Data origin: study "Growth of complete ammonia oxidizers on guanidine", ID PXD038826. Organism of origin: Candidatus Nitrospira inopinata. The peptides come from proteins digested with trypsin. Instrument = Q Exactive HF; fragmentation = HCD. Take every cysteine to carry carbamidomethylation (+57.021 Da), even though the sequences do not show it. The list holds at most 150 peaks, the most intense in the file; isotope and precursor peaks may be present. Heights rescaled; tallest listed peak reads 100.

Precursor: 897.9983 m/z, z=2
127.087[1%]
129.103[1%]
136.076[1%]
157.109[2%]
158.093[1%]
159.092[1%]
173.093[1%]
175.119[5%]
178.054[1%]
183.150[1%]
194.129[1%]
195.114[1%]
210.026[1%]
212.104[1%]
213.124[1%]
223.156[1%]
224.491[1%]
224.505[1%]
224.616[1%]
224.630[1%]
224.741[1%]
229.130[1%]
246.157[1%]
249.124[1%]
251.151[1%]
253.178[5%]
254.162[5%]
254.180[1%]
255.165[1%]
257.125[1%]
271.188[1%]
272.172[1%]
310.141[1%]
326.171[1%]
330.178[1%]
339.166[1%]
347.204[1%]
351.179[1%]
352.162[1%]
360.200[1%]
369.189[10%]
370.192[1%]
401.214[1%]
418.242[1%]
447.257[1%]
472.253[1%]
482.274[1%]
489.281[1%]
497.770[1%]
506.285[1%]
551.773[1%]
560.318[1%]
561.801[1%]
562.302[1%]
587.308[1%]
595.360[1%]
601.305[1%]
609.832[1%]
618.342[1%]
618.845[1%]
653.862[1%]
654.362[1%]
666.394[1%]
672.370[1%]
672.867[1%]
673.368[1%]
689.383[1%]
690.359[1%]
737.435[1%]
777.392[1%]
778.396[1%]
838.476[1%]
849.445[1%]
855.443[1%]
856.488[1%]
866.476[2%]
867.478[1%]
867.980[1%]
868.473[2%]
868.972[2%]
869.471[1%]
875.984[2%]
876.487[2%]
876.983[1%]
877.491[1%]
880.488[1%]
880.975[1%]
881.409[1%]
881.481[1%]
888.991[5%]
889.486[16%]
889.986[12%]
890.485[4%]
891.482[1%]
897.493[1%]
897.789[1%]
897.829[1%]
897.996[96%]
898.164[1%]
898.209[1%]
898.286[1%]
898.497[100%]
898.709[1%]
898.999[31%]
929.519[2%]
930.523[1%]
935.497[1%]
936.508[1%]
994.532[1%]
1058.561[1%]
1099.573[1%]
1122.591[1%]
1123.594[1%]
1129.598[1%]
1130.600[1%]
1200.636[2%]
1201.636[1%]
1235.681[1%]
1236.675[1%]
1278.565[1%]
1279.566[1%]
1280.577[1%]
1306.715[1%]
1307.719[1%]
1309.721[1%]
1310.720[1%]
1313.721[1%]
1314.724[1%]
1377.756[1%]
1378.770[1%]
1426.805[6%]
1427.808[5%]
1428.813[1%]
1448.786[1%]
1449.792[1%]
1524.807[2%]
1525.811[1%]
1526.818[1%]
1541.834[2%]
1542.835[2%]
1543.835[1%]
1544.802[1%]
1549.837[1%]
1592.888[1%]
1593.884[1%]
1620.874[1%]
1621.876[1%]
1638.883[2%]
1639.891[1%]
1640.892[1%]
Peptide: RPDLLAAEQQLAAATAR [99%]
Modifications: none; Elemental formula: C76H131N25O25; Bond coverage: 16 of 16; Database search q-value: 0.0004; From protein: Outer membrane protein OprM (oprM, A0A0S4KS28); Position in protein: 279-295; Organism: Candidatus Nitrospira; Observed mass: 1793.982 Da; Residues whose order the peaks leave open: none
Annotation: y(1)-H2O (157.109) | y(1)-NH3 (158.093) | AT internal (173.093) | y(1) (175.119) | y(2)-NH3 (229.130) | y(2) (246.157) | b(2) (254.162) | b(2) M+1 (255.165) | QQ internal (257.125) | PDL internal (326.171) | y(3)-NH3 (330.178) | y(3) (347.204) | b(3)-H2O (351.179) | b(3)-NH3 (352.162) | b(3) (369.189) | b(3) M+1 (370.192) | y(4)-NH3 (401.214) | y(4) (418.242) | y(5)-NH3 (472.253) | b(4) (482.274) | y(5) (489.281) | b(9)++ (497.770) | y(6) (560.318) | b(10)++ (561.801) | b(10)++ M+1 (562.302) | b(5) (595.360) | b(11)-NH3++ (609.832) | b(11)++ (618.342) | b(11)++ M+1 (618.845) | b(12)++ (653.862) | b(12)++ M+1 (654.362) | b(6) (666.394) | b(13)++ (689.383) | b(7) (737.435) | a(8) (838.476) | b(8)-NH3 (849.445) | b(8) (866.476) | b(8) M+1 (867.478) | precursor-H2O++ (888.991) | precursor-NH3++ (889.486) | precursor-NH3++ M+1 (889.986) | precursor-NH3++ M+2 (890.485) | precursor++ (897.996) | y(9) (929.519) | y(9) M+1 (930.523) | b(9) (994.532) | y(10) (1058.561) | b(10) (1122.591) | b(10) M+1 (1123.594) | y(11) (1129.598) | y(11) M+1 (1130.600) | y(12) (1200.636) | y(12) M+1 (1201.636) | b(11) (1235.681) | b(11) M+1 (1236.675) | b(12) (1306.715) | b(12) M+1 (1307.719) | y(13) (1313.721) | y(13) M+1 (1314.724) | b(13) (1377.756) | b(13) M+1 (1378.770) | y(14) (1426.805) | y(14) M+1 (1427.808) | y(14) M+2 (1428.813) | b(14) (1448.786) | b(14) M+1 (1449.792) | y(15)-NH3 (1524.807) | y(15)-NH3 M+1 (1525.811) | y(15)-NH3 M+2 (1526.818) | y(15) (1541.834) | y(15) M+1 (1542.835) | y(15) M+2 (1543.835) | b(15) (1549.837) | a(16) (1592.888) | a(16) M+1 (1593.884) | b(16) (1620.874) | b(16) M+1 (1621.876) | y(16) (1638.883) | y(16) M+1 (1639.891) | y(16) M+2 (1640.892)